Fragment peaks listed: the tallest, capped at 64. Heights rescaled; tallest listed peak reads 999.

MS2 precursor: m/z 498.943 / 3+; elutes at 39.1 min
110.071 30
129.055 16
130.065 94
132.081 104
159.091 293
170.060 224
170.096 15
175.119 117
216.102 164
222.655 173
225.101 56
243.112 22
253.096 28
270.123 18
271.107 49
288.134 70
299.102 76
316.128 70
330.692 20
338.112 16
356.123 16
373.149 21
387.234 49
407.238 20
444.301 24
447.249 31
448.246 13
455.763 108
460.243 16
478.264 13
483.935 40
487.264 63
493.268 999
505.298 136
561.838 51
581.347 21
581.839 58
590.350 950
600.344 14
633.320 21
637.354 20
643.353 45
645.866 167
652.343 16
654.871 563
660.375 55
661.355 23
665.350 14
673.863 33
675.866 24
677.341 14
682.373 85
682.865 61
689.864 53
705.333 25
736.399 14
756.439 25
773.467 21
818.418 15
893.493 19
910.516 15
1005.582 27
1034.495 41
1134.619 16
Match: WEGLVHISELRR
Certainty: 99%
Modifications: none | Formula: C67H107N21O18 | Monoisotopic mass: 1493.8103 Da | Matched intensity: 73% | Stretches of unproven order: S8-E9, L10-R11
Peak annotations: 110.071 H immonium, 159.091 W immonium, 175.119 y1, 222.655 y3²⁺, 288.134 a2, 316.128 b2, 330.692 y5²⁺, 373.149 b3, 387.234 y6²⁺, 407.238 int(GLVH), 444.301 y3, 447.249 y7-NH3²⁺, 455.763 y7²⁺, 493.268 prec-NH3³⁺, 505.298 y8²⁺, 561.838 y9²⁺, 581.347 y10-H2O²⁺, 581.839 y10-NH3²⁺, 590.350 y10²⁺, 643.353 y5-NH3, 645.866 y11-H2O²⁺, 652.343 b11-NH3²⁺, 654.871 y11²⁺, 660.375 y5, 756.439 y6-NH3, 773.467 y6, 893.493 y7-NH3, 910.516 y7

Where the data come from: Organism: Homo sapiens. The proteins underwent trypsin digestion. Fragmented using HCD.